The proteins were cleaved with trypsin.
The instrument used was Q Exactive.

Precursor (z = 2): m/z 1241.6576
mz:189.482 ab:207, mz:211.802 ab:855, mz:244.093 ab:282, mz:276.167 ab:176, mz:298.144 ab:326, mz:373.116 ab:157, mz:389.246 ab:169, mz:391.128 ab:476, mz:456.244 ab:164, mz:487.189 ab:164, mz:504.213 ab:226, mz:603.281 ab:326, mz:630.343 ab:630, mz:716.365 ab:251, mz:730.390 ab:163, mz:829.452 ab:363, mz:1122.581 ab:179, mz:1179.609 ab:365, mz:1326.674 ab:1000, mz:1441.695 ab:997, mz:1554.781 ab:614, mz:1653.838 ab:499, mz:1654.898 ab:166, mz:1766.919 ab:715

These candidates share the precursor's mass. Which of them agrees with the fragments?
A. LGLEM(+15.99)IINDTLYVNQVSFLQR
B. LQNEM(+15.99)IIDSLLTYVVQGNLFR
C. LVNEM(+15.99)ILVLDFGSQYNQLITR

C.

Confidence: 0.99
Marked peaks: y2 at 276.167, y3 at 389.246, y9 at 1122.581, y10 at 1179.609, y11 at 1326.674, y12 at 1441.695, y13 at 1554.781, y14 at 1653.838, y15 at 1766.919, b4 at 456.244, b5 at 603.281, b6 at 716.365, b7 at 829.452, int. NE at 244.093, int. NEM(+15.99)-H2O at 373.116, int. NEM(+15.99) at 391.128, int. NEM(+15.99)I at 504.213